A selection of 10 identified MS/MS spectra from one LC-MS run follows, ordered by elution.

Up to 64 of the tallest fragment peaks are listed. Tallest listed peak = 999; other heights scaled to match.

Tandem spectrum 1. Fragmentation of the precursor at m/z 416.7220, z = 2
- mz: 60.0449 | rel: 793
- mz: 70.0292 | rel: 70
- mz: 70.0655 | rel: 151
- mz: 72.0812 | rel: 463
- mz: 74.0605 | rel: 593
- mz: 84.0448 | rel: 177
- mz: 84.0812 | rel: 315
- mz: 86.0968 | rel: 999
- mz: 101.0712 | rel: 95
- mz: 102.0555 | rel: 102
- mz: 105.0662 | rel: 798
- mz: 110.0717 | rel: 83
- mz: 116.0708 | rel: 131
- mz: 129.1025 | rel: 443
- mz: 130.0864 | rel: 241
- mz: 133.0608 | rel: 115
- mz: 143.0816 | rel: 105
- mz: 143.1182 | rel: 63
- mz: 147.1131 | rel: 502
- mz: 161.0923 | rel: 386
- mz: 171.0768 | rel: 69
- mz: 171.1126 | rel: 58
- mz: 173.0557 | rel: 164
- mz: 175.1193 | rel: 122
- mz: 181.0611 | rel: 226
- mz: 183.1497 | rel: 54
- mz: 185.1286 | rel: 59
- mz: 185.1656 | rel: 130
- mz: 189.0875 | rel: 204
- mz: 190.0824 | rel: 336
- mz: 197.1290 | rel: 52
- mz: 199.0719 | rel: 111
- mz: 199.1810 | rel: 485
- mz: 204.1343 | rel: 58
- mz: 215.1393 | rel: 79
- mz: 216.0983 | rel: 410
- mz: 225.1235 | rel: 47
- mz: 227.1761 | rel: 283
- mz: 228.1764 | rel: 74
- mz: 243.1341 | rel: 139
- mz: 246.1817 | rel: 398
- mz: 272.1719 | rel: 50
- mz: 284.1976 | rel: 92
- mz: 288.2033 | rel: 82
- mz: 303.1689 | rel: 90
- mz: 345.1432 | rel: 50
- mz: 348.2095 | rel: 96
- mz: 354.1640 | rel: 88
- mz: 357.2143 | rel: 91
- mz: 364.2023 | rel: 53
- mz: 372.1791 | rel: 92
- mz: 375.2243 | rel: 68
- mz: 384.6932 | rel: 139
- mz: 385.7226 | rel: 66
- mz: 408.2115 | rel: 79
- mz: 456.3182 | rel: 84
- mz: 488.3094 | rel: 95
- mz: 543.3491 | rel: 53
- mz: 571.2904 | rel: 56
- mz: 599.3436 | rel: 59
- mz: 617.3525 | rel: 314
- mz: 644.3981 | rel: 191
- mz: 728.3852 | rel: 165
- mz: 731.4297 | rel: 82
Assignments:
147.1131 → y1
246.1817 → y2
375.2243 → y3
488.3094 → y4
617.3525 → y5
216.0983 → b2
345.1432 → b3
129.1025 → y1-H2O
130.0864 → y1-NH3
357.2143 → y3-H2O
599.3436 → y5-H2O
728.3852 → y6-NH3
364.2023 → y6-H2O 2+
199.0719 → b2-NH3
60.0449 → a1
408.2115 → p-NH3 2+
354.1640 → internal-ELE-H2O
372.1791 → internal-ELE
72.0812 → imm V
84.0448 → imm E-H2O
84.0812 → imm K-NH3
86.0968 → imm L/I
101.0712 → imm Q
102.0555 → imm E
ID: SQELEVK
Match confidence: highly likely, 90%
Molecular formula: C35H61N9O14; Share of listed intensity explained: 50%; Precursor neutral mass: 831.429 Da; Order not shown by the fragments: S1-Q2

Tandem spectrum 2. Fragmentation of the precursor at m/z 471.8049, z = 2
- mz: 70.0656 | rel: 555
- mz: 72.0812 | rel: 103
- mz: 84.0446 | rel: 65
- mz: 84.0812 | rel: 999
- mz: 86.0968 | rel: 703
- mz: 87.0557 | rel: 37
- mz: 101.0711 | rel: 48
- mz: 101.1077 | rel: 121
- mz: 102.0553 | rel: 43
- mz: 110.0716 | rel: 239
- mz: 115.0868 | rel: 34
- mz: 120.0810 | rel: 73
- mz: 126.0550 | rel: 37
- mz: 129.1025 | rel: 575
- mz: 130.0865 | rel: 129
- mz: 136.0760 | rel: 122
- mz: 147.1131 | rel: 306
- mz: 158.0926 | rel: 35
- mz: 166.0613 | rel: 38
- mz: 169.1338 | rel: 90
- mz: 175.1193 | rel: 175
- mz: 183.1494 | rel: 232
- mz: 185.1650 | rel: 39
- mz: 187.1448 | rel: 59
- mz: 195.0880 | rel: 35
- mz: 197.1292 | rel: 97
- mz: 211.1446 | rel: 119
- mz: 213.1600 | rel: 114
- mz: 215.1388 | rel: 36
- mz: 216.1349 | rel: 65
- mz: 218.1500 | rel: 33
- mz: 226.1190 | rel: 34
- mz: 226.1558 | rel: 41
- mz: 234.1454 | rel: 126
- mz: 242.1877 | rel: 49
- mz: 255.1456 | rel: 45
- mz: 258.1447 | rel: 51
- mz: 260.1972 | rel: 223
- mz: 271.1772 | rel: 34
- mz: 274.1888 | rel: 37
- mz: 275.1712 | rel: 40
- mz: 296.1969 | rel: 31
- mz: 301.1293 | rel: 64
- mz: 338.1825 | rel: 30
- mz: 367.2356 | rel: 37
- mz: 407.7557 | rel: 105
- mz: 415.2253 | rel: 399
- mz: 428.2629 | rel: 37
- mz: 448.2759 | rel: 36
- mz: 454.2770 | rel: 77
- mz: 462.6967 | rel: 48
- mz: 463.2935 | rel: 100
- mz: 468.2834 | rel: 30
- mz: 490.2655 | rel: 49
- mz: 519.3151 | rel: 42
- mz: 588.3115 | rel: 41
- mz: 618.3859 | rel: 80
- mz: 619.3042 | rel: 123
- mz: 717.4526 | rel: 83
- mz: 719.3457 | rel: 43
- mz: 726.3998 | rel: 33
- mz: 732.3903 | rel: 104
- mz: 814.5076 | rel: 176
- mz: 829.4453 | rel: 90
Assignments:
147.1131 → y1
234.1454 → y2
448.2759 → y4
519.3151 → y5
618.3859 → y6
717.4526 → y7
814.5076 → y8
407.7557 → y8 2+
226.1558 → b2
129.1025 → y1-H2O
130.0865 → y1-NH3
216.1349 → y2-H2O
101.1077 → a1
463.2935 → p-NH3 2+
296.1969 → internal-PVV
367.2356 → internal-PVVA
468.2834 → internal-PVVAT
70.0656 → imm P
72.0812 → imm V
84.0812 → imm K-NH3
86.0968 → imm L/I
ID: KPVVATISK
Match confidence: almost certain, 99%
Molecular formula: C43H79N11O12; Share of listed intensity explained: 56%; Precursor neutral mass: 941.595 Da; Order not shown by the fragments: T6-I7

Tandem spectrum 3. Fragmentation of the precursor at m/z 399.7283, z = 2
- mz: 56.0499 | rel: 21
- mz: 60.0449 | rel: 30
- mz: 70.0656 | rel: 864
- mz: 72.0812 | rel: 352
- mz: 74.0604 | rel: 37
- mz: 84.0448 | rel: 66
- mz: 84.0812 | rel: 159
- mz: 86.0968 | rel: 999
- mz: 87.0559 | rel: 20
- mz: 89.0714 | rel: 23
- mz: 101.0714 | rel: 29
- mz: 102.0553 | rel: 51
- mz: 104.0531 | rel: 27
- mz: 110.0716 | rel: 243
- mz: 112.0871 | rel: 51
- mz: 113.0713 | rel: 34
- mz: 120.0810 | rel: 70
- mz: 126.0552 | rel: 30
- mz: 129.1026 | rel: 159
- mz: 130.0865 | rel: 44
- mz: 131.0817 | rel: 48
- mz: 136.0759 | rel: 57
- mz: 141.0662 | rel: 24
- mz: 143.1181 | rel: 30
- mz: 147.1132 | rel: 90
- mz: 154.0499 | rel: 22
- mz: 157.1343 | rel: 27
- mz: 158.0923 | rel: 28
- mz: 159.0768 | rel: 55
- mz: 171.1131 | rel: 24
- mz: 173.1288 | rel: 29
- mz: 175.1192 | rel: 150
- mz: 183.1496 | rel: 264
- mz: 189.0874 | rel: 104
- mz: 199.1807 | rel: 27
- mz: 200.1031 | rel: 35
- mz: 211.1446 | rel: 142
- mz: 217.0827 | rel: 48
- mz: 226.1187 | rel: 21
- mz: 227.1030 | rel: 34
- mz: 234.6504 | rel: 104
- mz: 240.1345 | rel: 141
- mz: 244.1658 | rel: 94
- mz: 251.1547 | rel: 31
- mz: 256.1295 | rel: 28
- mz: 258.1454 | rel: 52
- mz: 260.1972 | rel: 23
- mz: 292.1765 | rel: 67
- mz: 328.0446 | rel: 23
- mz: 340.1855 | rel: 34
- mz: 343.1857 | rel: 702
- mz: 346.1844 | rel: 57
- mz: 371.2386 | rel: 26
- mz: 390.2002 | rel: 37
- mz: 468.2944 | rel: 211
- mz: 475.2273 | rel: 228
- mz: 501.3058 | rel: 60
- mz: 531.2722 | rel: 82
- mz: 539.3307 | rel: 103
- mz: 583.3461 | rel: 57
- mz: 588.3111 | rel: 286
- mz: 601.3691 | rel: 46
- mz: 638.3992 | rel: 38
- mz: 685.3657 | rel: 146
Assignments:
175.1192 → y1
346.1844 → y3
475.2273 → y4
588.3111 → y5
685.3657 → y6
343.1857 → y6 2+
211.1446 → b2
158.0923 → y1-NH3
183.1496 → a2
340.1855 → internal-PLE
70.0656 → imm P
84.0448 → imm E-H2O
86.0968 → imm L/I
87.0559 → imm N
102.0553 → imm E
112.0871 → imm R-NH3
ID: LPLENGR
Match confidence: almost certain, 98%
Molecular formula: C34H59N11O11; Share of listed intensity explained: 56%; Precursor neutral mass: 797.442 Da; Order not shown by the fragments: N5-G6

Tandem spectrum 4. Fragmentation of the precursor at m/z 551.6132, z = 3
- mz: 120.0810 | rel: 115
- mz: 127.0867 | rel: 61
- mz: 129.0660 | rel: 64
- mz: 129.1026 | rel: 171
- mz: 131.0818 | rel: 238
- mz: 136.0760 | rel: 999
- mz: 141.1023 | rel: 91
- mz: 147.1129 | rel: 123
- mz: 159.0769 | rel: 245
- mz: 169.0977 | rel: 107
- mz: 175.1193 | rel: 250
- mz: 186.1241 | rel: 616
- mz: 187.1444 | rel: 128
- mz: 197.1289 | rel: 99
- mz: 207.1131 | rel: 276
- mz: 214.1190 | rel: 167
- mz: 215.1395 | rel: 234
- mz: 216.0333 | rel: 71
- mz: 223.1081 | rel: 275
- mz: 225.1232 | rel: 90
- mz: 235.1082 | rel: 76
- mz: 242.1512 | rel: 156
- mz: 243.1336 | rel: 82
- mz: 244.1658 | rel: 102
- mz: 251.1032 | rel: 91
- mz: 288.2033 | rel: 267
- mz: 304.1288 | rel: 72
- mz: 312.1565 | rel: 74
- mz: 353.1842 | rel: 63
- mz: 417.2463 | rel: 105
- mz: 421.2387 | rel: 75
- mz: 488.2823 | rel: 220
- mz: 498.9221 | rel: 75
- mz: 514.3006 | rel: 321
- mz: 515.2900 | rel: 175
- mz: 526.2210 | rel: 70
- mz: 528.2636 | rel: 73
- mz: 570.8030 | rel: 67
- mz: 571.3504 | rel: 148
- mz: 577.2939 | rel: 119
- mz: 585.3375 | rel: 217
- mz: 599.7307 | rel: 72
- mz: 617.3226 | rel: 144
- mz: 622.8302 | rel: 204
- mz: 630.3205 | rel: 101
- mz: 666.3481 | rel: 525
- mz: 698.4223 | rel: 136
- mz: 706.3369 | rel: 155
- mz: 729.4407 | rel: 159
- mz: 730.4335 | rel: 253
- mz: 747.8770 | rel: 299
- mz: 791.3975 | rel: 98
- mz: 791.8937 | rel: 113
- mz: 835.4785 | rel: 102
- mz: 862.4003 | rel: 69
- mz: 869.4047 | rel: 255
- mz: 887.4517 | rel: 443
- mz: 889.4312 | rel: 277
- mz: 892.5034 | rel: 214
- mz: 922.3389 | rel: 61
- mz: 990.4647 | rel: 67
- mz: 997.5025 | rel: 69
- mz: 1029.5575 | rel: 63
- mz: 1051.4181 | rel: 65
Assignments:
175.1193 → y1
288.2033 → y2
417.2463 → y3
514.3006 → y4
585.3375 → y5
698.4223 → y6
835.4785 → y7
892.5034 → y8
1029.5575 → y9
515.2900 → y9 2+
622.8302 → y11 2+
666.3481 → y12 2+
747.8770 → y13 2+
498.9221 → y13 3+
791.3975 → y14 2+
159.0769 → b2
570.8030 → y10-NH3 2+
304.1288 → b3-H2O
131.0818 → a2
141.1023 → internal-AP-CO
169.0977 → internal-AP
215.1395 → internal-EL-CO
223.1081 → internal-SY-CO
225.1232 → internal-EL-H2O
243.1336 → internal-EL
251.1032 → internal-SY
136.0760 → imm Y
791.8937 → y14 2+ M+1
ID: ASYSSQHGHLAPELR
Match confidence: almost certain, 99%
Molecular formula: C71H109N23O23; Share of listed intensity explained: 52%; Precursor neutral mass: 1651.818 Da; Order not shown by the fragments: S5-Q6

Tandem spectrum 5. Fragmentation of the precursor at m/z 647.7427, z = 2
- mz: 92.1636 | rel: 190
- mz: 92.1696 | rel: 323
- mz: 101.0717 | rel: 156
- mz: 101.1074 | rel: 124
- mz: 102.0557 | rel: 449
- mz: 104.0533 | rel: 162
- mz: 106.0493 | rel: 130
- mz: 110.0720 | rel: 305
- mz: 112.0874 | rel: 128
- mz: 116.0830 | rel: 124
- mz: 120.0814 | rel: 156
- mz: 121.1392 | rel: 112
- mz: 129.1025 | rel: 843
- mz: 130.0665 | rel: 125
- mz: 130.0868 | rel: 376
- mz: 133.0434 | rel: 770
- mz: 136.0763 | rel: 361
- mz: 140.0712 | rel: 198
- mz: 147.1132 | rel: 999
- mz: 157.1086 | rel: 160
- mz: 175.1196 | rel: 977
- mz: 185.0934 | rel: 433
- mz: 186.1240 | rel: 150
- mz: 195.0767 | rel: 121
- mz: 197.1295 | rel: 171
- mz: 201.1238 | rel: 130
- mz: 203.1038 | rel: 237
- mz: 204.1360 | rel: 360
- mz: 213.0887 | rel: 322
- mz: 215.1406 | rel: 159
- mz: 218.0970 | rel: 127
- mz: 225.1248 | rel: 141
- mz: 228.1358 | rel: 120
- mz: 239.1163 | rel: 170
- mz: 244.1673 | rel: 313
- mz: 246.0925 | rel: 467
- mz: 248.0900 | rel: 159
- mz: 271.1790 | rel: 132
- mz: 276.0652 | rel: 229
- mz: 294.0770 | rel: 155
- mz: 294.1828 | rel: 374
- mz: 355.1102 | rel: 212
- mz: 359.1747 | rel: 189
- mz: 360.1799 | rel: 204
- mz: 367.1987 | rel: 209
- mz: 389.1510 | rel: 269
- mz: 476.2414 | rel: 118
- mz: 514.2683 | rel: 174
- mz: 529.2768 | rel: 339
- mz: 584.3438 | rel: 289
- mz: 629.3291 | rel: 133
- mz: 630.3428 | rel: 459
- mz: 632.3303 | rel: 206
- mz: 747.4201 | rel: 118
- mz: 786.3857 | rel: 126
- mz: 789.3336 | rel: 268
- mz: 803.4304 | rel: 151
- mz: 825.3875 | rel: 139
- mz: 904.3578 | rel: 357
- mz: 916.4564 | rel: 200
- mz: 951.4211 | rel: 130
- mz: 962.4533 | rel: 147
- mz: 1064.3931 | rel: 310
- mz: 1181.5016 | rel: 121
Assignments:
147.1132 → y1
294.1828 → y2
514.2683 → y4
789.3336 → y6
904.3578 → y7
1064.3931 → y8
129.1025 → y1-H2O
130.0868 → y1-NH3
213.0887 → b2-H2O
102.0557 → a1
203.1038 → a2
101.1074 → imm K
120.0814 → imm F
133.0434 → imm C(cam)
136.0763 → imm Y
ID: ETC[Carbamidomethyl]DC[Carbamidomethyl]DGYFK
Match confidence: almost certain, 99%
Molecular formula: C53H75N13O21S2; Share of listed intensity explained: 37%; Precursor neutral mass: 1293.471 Da; Order not shown by the fragments: E1-T2, C5-D6, G7-Y8

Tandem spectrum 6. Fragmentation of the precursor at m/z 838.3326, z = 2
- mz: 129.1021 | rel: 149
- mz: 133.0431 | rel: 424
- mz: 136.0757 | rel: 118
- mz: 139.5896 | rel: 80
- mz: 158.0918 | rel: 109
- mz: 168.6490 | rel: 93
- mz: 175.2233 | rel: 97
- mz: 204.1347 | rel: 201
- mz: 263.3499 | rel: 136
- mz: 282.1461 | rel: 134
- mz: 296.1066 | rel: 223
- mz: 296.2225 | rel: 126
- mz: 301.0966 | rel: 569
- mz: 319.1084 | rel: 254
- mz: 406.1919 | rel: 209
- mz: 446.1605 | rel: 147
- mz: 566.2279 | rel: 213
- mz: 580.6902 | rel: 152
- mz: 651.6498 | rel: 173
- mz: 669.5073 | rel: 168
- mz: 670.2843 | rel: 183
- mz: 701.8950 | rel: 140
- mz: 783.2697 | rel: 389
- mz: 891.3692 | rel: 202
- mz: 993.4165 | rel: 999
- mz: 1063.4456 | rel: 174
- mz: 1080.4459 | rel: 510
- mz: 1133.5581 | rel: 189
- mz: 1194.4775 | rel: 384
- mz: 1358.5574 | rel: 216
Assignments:
204.1347 → y2
406.1919 → y4
566.2279 → y5
783.2697 → y7
993.4165 → y9
1080.4459 → y10
1194.4775 → y11
319.1084 → b3
129.1021 → y1-H2O
670.2843 → y12-H2O 2+
301.0966 → b3-H2O
133.0431 → imm C(cam)
136.0757 → imm Y
ID: ASC[Carbamidomethyl]YNSPLGC[Carbamidomethyl]C[Carbamidomethyl]SDGK
Match confidence: almost certain, 99%
Molecular formula: C65H102N20O26S3; Share of listed intensity explained: 64%; Precursor neutral mass: 1674.651 Da; Order not shown by the fragments: A1-C3, P7-L8, G9-C10, S12-D13, G14-K15

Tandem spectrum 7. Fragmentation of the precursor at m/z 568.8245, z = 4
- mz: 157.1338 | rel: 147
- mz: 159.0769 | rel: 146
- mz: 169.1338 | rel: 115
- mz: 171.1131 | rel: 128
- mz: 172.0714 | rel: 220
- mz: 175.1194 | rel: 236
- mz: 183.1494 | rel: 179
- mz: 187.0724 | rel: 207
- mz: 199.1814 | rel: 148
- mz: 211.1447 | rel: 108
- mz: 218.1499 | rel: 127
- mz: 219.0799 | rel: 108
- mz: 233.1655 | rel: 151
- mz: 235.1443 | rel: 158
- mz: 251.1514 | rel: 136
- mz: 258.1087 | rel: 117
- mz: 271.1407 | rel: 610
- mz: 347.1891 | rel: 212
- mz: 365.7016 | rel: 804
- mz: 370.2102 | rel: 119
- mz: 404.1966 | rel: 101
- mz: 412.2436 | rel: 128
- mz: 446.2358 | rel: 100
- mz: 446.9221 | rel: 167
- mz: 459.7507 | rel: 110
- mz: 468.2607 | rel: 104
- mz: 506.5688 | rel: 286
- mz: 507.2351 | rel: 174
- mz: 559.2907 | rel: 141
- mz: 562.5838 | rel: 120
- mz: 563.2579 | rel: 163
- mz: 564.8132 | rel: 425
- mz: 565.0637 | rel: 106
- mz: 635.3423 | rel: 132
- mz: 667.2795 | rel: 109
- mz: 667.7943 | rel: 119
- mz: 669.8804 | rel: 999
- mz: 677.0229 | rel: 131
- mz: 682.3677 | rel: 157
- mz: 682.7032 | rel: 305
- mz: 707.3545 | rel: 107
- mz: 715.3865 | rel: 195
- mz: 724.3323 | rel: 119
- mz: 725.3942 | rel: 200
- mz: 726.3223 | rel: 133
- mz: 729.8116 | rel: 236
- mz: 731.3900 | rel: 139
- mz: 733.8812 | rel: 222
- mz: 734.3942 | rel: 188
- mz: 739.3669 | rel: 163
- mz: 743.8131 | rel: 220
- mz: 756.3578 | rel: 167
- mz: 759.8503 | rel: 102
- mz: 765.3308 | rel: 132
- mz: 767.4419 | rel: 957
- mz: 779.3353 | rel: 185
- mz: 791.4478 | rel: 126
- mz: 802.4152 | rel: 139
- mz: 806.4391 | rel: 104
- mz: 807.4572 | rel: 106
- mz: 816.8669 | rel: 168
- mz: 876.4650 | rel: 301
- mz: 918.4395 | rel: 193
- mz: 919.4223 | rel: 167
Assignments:
175.1194 → y1
446.2358 → y4
365.7016 → y6 2+
564.8132 → y10 2+
669.8804 → y12 2+
446.9221 → y12 3+
682.3677 → y19 3+
715.3865 → y20 3+
347.1891 → b7 2+
725.3942 → y13-NH3 2+
211.1447 → b2-NH3
682.7032 → y19 3+ M+1
ID: KVAAGHELQPLAIVDQRPSSR
Match confidence: highly likely, 90%
Molecular formula: C98H166N32O30; Share of listed intensity explained: 30%; Precursor neutral mass: 2271.269 Da; Order not shown by the fragments: A3-E7, L8-Q9, P10-L11, A12-D15, Q16-R17, P18-S20

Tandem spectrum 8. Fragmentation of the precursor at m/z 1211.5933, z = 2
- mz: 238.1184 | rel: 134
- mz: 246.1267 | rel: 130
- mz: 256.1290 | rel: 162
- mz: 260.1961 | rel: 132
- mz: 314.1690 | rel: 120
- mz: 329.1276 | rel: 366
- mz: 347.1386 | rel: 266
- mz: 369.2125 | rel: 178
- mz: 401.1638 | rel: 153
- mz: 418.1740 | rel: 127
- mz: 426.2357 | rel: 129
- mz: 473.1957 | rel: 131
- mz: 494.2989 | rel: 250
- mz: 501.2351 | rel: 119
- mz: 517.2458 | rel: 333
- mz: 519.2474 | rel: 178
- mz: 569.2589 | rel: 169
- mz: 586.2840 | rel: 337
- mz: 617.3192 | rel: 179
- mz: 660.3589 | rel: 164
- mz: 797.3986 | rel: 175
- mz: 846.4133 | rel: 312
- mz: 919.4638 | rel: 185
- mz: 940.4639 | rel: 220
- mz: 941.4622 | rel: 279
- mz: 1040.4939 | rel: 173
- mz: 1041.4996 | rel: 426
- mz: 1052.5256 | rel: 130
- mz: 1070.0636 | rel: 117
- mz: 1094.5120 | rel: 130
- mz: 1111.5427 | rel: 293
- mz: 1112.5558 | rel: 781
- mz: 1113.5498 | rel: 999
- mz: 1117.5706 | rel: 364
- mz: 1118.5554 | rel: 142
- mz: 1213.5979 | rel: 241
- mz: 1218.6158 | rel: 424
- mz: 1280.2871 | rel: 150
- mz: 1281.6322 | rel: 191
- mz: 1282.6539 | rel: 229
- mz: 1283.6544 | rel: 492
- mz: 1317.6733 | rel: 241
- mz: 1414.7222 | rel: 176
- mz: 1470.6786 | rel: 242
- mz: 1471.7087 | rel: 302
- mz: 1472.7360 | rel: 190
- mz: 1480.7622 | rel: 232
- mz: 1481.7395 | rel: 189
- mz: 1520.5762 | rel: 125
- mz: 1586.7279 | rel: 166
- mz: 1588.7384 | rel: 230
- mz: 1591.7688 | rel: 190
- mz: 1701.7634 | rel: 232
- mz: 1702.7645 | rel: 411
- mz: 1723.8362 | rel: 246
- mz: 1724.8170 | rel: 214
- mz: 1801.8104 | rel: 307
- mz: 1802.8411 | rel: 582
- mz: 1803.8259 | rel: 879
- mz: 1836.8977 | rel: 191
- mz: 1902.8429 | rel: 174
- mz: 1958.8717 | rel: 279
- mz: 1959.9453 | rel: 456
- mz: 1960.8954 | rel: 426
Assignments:
660.3589 → y6
846.4133 → y8
1117.5706 → y11
1218.6158 → y12
1317.6733 → y13
1480.7622 → y14
1723.8362 → y16
1836.8977 → y17
1111.5427 → y21 2+
314.1690 → b3
586.2840 → b6
1591.7688 → y15-NH3
569.2589 → b6-NH3
1802.8411 → b18-NH3
ID: AEISNAIDQYVTGTIGEGEDLVK
Match confidence: highly likely, 90%
Molecular formula: C104H168N26O40; Share of listed intensity explained: 23%; Precursor neutral mass: 2421.172 Da; Order not shown by the fragments: A1-E2, S4-A6, D8-Q9, G13-I15, G16-E17, G18-K23

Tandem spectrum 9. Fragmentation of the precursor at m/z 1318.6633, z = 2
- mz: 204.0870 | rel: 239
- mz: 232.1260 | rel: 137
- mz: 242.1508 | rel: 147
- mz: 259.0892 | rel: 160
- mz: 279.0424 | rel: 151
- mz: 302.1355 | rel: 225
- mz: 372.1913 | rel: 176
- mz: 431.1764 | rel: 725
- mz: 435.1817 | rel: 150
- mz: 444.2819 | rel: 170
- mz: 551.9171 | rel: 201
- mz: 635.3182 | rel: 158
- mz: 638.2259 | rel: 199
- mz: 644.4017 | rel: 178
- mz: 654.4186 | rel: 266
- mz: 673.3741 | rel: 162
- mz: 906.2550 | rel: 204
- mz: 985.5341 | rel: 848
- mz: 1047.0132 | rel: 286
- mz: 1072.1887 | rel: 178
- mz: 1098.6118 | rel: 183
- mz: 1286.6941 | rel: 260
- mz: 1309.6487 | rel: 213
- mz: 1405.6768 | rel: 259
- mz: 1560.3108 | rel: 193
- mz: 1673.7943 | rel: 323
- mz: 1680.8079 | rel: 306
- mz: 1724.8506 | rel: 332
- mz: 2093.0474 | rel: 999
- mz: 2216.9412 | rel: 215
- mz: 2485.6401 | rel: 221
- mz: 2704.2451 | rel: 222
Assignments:
444.2819 → y4
654.4186 → y6
1405.6768 → y13
1724.8506 → y16
2093.0474 → y20
1047.0132 → y20 2+
302.1355 → b3
431.1764 → b4
1309.6487 → p-H2O 2+
ID: SDVEIPATVTAFSFEDDSAPLSPLK
Match confidence: highly likely, 90%
Molecular formula: C118H182N26O42; Share of listed intensity explained: 40%; Precursor neutral mass: 2635.312 Da; Order not shown by the fragments: S1-V3, P6-V9, T10-F12, S13-A19, P20-L21, S22-K25

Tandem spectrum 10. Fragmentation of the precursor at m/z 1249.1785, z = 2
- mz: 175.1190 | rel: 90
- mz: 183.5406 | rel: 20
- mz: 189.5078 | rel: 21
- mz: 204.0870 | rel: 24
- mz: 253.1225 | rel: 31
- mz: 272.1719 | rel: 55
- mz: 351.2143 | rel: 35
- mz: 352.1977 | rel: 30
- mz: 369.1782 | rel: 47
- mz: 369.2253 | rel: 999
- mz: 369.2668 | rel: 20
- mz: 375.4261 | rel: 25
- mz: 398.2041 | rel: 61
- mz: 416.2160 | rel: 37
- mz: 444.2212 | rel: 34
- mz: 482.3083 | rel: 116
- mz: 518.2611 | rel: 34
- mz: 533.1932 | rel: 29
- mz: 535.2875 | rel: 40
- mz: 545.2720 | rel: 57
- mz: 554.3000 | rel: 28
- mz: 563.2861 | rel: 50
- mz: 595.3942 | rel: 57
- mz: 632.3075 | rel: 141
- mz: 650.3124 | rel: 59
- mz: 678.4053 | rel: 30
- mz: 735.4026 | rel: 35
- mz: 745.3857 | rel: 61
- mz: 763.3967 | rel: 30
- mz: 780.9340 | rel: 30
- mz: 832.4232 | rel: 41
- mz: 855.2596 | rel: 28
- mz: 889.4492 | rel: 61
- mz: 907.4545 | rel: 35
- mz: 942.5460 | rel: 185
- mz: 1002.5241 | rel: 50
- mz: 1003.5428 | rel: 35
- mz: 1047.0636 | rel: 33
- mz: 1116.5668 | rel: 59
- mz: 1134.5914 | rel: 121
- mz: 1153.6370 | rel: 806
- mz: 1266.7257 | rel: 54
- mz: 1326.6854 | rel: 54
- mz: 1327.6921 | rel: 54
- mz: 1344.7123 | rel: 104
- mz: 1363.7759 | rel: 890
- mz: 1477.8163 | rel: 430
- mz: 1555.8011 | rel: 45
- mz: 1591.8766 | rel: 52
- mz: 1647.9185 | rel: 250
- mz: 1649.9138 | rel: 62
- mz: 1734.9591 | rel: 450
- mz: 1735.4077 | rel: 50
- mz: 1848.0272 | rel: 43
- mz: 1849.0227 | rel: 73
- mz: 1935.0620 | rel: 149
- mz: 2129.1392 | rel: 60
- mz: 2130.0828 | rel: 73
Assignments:
175.1190 → y1
272.1719 → y2
369.2253 → y3
482.3083 → y4
595.3942 → y5
942.5460 → y8
1153.6370 → y10
1266.7257 → y11
1363.7759 → y12
1477.8163 → y13
1647.9185 → y15
1734.9591 → y16
1848.0272 → y17
1935.0620 → y18
563.2861 → b6
650.3124 → b7
763.3967 → b8
907.4545 → b10
1134.5914 → b12
1344.7123 → b14
1555.8011 → b16
2129.1392 → b21
351.2143 → y3-H2O
352.1977 → y3-NH3
545.2720 → b6-H2O
632.3075 → b7-H2O
745.3857 → b8-H2O
832.4232 → b9-H2O
889.4492 → b10-H2O
1002.5241 → b11-H2O
1116.5668 → b12-H2O
1326.6854 → b14-H2O
1327.6921 → b14-NH3
535.2875 → a6
735.4026 → a8
1849.0227 → y17 M+1
ID: FSTGGLSISGLNPLPNPSYLLPPR
Match confidence: almost certain, 99%
Molecular formula: C115H181N29O33; Share of listed intensity explained: 88%; Precursor neutral mass: 2496.342 Da; Order not shown by the fragments: F1-L6, P15-N16, P17-Y19

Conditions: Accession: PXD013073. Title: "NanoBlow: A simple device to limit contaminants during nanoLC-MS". The biological source of the sample is Mus musculus. Conditions of this sample: material: brain tryptic digest; dose: 100 ng peptide injected. Proteins were proteolysed with trypsin. For these measurements the instrument was Q Exactive and fragmentation was done by HCD.